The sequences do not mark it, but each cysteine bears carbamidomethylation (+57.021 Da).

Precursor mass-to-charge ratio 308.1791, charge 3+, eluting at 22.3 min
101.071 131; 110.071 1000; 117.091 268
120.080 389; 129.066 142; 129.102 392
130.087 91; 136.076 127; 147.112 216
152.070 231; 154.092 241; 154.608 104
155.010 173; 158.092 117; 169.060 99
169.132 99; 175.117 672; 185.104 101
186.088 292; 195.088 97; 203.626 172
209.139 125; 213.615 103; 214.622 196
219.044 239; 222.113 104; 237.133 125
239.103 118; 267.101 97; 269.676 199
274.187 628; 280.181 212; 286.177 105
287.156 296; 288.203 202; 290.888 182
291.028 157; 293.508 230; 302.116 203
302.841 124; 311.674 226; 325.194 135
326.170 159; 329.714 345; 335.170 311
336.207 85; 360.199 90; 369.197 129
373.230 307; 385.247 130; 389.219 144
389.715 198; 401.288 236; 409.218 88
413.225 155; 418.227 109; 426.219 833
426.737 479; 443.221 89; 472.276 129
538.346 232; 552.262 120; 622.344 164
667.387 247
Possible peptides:
- QGAQHLLR - near certain
PTMs: none
Monoisotopic mass: 921.5144 Da
Precursor error: +1.1 ppm
Backbone bonds with an ion: 5 of 7
Order taken from the database: Q1-G2, A3-Q4
Interpreted peaks: y1 at 175.117 | y2 at 288.203 | y3 at 401.288 | y4 at 538.346 | y4^2 at 269.676 | b2 at 186.088 | y5-NH3^2 at 325.194 | y7-NH3^2 at 389.219 | b2-NH3 at 169.060 | a1 at 101.071 | a2 at 158.092 | Imm-H at 110.071
Probable co-eluting peptide: M[+15.9949]GPPVGGHR, charge 3, m/z 308.49; its peaks: b3 at 302.116 | y3 at 369.197 | y4 at 426.219 | y6 at 622.344

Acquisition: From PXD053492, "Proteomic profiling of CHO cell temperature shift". Sample from Cricetulus griseus. The sample: strain: CHO-K1 (monoclonal antibody producing); material: cells; medium: SFM-II; treatment: temperature shift to 31 °C. The proteins underwent trypsin digestion. The mass spectrometer used was Orbitrap Eclipse, with HCD as the fragmentation method.